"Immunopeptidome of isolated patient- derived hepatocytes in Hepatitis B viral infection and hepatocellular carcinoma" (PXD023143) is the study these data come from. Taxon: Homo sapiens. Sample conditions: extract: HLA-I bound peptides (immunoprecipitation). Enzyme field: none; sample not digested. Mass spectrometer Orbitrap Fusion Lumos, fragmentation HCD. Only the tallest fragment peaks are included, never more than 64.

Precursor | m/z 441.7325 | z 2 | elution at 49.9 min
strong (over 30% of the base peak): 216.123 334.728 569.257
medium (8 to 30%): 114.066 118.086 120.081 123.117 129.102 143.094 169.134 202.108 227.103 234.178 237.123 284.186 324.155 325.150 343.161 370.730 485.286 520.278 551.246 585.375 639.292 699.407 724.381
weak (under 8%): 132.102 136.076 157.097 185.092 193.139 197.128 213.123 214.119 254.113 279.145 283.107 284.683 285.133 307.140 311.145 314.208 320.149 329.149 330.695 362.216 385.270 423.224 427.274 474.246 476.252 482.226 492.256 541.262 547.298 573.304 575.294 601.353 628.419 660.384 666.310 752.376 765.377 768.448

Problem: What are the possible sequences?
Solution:
1) SPSAPEPVV, 0.98

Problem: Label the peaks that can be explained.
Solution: 569.257 = b(6) | 343.161 = b(4) | 118.086 = y(1) | 551.246 = b(6)-H2O | 325.150 = b(4)-H2O | 324.155 = internal-PEP | 423.224 = internal-PEPV | 666.310 = b(7) | 541.262 = a(6) | 314.208 = y(3) | 765.377 = b(8) | 185.092 = b(2) | 157.097 = a(2) | 482.226 = internal-PSAPE | 254.113 = b(3)-H2O